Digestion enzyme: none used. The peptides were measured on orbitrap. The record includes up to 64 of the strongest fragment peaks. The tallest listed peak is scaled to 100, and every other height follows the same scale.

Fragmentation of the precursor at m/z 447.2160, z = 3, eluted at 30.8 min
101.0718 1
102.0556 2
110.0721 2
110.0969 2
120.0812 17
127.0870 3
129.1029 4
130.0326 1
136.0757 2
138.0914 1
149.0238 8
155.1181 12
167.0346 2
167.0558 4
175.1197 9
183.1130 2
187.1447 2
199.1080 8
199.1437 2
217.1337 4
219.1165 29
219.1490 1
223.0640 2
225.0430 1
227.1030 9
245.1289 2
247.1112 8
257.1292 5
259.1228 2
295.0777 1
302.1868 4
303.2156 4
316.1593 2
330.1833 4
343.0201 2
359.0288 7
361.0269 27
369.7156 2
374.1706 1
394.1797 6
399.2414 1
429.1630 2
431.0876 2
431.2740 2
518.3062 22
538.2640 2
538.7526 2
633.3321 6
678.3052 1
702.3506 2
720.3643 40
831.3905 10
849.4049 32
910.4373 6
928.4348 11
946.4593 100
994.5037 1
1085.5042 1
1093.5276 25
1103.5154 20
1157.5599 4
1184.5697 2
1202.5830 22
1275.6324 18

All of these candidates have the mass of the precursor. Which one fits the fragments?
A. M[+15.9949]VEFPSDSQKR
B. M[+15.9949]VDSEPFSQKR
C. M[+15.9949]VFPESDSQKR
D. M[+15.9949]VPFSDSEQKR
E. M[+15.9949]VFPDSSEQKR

Option C, M[+15.9949]VFPESDSQKR.

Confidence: near certain
Matched peaks:
- y1, 175.1197
- y2, 303.2156
- y3, 431.2740
- y4, 518.3062
- y5, 633.3321
- y6, 720.3643
- y7, 849.4049
- y8, 946.4593
- y8(3+), 316.1593
- y9, 1093.5276
- b2, 247.1112
- b3, 394.1797
- y6-H2O, 702.3506
- y7-H2O, 831.3905
- y9-H2O(2+), 538.2640
- y9-NH3(2+), 538.7526
- b2-CH4SO, 183.1130
- b3-CH4SO, 330.1833
- a2, 219.1165
- int. PE-CO, 199.1080
- int. FP-CO, 217.1337
- int. PE, 227.1030
- int. FP, 245.1289
- int. FPE, 374.1706
- int. PESD, 429.1630
- Q immonium, 101.0718
- E immonium, 102.0556
- F immonium, 120.0812